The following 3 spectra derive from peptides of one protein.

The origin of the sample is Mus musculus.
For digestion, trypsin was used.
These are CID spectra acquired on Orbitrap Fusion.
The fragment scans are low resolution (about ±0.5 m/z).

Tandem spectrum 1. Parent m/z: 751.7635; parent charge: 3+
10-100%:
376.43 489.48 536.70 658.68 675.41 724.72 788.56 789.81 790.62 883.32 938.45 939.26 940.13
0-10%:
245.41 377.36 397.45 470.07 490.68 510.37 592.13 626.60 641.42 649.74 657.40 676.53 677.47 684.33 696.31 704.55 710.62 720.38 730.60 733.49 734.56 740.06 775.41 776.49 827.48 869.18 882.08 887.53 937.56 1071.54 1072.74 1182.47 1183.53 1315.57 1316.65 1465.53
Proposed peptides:
#1 [TMT6plex]-VVFEAYPM[Oxidation]PSVLWLK[TMT6plex]: 99%
Fragment assignments: 376.43: y1+ | 377.36: y1+ isotope | 489.48: y2+ | 536.70: y7++ | 592.13: b8++ | 658.68: y9++ | 675.41: y3+ | 676.53: y3+ isotope | 704.55: b4+ | 733.49: b11++ | 740.06: y10++ | 788.56: y4+ | 789.81: b12++ | 883.32: b13++ | 887.53: y5+ | 938.45: b6+ | 939.26: b6+ isotope | 1071.54: y7+ | 1072.74: y7+ isotope | 1182.47: b8+ | 1183.53: b8+ isotope

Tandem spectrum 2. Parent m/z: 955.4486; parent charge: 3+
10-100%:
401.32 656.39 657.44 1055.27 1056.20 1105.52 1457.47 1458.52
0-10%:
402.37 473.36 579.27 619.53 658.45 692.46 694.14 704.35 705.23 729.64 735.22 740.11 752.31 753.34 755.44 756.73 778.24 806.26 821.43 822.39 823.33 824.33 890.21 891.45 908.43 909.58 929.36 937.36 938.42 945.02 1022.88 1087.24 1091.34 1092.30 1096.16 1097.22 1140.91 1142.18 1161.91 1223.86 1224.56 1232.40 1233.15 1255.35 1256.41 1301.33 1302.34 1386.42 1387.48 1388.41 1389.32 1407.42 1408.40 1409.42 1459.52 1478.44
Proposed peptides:
#1 [TMT6plex]-YADIESPSYMAPYDNYVPSAPER: 99%
Fragment assignments: 401.32: y3+ | 402.37: y3+ isotope | 656.39: y6+ | 657.44: y6+ isotope | 704.35: y12++ | 740.11: y13++ | 755.44: y7+ | 821.43: b5+ | 822.39: b5+ isotope | 908.43: b6+ | 909.58: b6+ isotope | 1055.27: b16++ | 1096.16: b17-H2O++ | 1457.47: b11+ | 1458.52: b11+ isotope

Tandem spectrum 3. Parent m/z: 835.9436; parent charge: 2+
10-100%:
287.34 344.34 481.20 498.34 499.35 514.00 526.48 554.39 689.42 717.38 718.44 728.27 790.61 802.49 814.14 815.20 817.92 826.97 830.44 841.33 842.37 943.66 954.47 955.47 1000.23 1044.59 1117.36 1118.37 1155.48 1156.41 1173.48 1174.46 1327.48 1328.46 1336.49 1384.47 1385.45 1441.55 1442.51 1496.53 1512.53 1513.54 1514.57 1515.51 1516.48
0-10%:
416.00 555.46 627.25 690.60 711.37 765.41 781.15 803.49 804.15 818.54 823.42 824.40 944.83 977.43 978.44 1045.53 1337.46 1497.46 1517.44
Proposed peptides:
#1 [TMT6plex]-GGPIYIITEYC[Carbamidomethyl]R: 99%
Fragment assignments: 287.34: b1+ | 344.34: b2+ | 481.20: y3-NH3+ | 498.34: y3+ | 499.35: y3+ isotope | 554.39: b4+ | 555.46: b4+ isotope | 627.25: y4+ | 689.42: a5+ | 717.38: b5+ | 718.44: b5+ isotope | 728.27: y5+ | 802.49: a6+ | 823.42: y6-H2O+ | 826.97: precursor-H2O++ | 830.44: b6+ | 841.33: y6+ | 842.37: y6+ isotope | 943.66: b7+ | 944.83: b7+ isotope | 954.47: y7+ | 955.47: y7+ isotope | 1044.59: b8+ | 1045.53: b8+ isotope | 1117.36: y8+ | 1118.37: y8+ isotope | 1155.48: b9-H2O+ | 1156.41: b9-H2O+ isotope | 1173.48: b9+ | 1174.46: b9+ isotope | 1327.48: y10+ | 1328.46: y10+ isotope | 1336.49: b10+ | 1337.46: b10+ isotope | 1384.47: y11+ | 1385.45: y11+ isotope | 1496.53: b11+ | 1497.46: b11+ isotope

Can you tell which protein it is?
Platelet-derived growth factor receptor beta (Pdgfrb, P05622).

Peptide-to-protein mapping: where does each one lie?
VVFEAYPMPSVLWLK (337-351), GGPIYIITEYCR (673-684), YADIESPSYMAPYDNYVPSAPER (762-784).

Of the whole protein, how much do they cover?
Coverage: 50 of 1098 residues, 5%.